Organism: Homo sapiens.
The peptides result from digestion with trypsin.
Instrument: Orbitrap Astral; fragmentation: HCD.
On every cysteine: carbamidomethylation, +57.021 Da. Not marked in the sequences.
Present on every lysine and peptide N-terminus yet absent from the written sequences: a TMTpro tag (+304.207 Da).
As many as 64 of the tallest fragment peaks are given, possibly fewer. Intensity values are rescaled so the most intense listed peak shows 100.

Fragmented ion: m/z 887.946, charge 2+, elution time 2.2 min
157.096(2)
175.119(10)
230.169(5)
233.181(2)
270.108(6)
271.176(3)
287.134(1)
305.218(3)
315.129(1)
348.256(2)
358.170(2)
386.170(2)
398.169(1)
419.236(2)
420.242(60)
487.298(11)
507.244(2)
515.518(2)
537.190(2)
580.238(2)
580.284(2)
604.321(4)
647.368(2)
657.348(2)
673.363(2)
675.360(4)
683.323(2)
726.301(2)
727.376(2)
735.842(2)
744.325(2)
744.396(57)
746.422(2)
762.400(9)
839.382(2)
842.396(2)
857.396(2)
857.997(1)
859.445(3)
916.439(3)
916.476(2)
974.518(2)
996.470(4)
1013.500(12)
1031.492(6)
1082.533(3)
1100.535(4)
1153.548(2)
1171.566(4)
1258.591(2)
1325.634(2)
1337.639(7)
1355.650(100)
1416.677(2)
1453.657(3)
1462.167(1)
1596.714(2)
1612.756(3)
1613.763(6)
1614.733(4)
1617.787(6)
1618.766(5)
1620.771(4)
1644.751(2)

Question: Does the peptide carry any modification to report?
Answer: The answer is no.

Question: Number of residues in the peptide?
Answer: Number of residues: 15.

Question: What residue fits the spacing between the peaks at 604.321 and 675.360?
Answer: The spacing comes out at 71.039. That corresponds to alanine (A), residue mass 71.037.

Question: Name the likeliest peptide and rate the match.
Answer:
  DPSASPGDAGEQAIR, probability 0.99

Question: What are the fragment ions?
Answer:
y1 +R	175.12
y4 +QAI	487.30
y6 +GE	673.36
y7 +A	744.40
y9 +GD	916.44
y10 +P	1013.50
y11 +S	1100.54
y12 +A	1171.57
y13 +S	1258.59
y14 +P	1355.65
b1 +D	420.24
b3 +PS	604.32
b4 +A	675.36
b5 +S	762.40
b6 +P	859.45
b7 +G	916.48
b8 +D	1031.49
y2-NH3	271.18
y7-NH3	727.38
y8-NH3	842.40
y10-NH3	996.47
y11-H2O	1082.53
y12-H2O	1153.55
y14-H2O	1337.64
b4-H2O	657.35
a4	647.37
int PGD	270.11
int GEQ	315.13

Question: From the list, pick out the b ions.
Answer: b1, b3, b4, b5, b6, b7 and b8.

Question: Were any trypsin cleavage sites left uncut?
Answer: No missed cleavages.

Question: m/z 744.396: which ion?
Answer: At m/z 744.396 the ion is y7, which denotes the last 7 residues (AGEQAIR), charge 1+.